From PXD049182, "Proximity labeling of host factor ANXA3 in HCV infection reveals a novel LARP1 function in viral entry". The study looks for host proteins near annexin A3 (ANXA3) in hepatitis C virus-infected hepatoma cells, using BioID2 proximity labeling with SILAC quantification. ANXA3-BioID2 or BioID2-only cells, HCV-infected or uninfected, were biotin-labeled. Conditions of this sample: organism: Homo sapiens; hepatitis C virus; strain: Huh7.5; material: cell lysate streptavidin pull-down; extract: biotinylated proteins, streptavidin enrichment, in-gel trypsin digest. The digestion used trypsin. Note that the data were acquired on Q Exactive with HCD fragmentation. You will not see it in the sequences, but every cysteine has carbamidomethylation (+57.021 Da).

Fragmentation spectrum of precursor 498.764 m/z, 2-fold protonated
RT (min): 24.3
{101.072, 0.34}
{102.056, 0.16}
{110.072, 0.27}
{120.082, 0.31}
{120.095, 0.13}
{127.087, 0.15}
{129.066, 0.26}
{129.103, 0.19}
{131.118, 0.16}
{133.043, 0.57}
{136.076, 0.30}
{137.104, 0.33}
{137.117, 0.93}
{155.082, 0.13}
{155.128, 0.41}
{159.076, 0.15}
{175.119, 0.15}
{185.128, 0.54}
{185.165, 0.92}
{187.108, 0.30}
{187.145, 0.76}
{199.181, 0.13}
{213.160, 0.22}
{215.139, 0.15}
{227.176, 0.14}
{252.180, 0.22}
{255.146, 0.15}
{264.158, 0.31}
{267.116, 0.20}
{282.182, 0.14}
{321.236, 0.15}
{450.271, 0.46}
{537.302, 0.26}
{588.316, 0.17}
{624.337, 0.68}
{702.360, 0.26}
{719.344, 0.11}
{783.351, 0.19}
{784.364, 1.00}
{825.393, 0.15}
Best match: VLCSSPAPR[Label:13C(6)15N(4)] 99%
Elemental formula: C35[13C]6H71N9[15N]4O13S | Theoretical neutral mass: 995.5098 Da | Bond coverage: 6 of 8 | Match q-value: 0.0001 | Protein: Palmitoyltransferase ZDHHC5 (ZDHHC5, Q9C0B5)
Ion assignments: y(1) = 185.13, y(2) = 282.18, y(4) = 450.27, y(5) = 537.30, y(6) = 624.34, y(7) = 784.36, b(2) = 213.16, a(2) = 185.17, immonium C(cam) = 133.04